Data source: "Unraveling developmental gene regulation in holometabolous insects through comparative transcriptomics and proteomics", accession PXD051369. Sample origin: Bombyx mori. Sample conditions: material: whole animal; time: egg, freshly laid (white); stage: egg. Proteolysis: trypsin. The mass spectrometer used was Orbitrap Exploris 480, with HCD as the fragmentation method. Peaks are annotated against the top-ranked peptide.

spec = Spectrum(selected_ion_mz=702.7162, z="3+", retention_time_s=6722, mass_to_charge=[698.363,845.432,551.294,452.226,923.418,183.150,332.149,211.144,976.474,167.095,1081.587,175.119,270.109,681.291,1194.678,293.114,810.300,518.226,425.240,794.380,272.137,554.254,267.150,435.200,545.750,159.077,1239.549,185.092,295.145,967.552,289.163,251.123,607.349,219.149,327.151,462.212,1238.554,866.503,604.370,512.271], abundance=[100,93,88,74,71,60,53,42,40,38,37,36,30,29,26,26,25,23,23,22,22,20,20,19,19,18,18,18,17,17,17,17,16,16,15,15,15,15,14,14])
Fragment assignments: {"y5": 604.370, "y7": 866.503, "y8": 967.552, "y9": 1081.587, "y10": 1194.678, "b2": 159.077, "y7-NH3^2": 425.240, "b3-H2O": 270.109}
Call: GTEPIVDSIINTYVETVKK (90%)
Modified residues: none
Calculated monoisotopic mass: 2105.1256 Da
Precursor mass error: +0.6 ppm
Matched intensity: 14%
Cleavages seen: 6 of 18
Residues whose order the peaks leave open: G1-T2, E3-I9, Y13-V14, E15-K19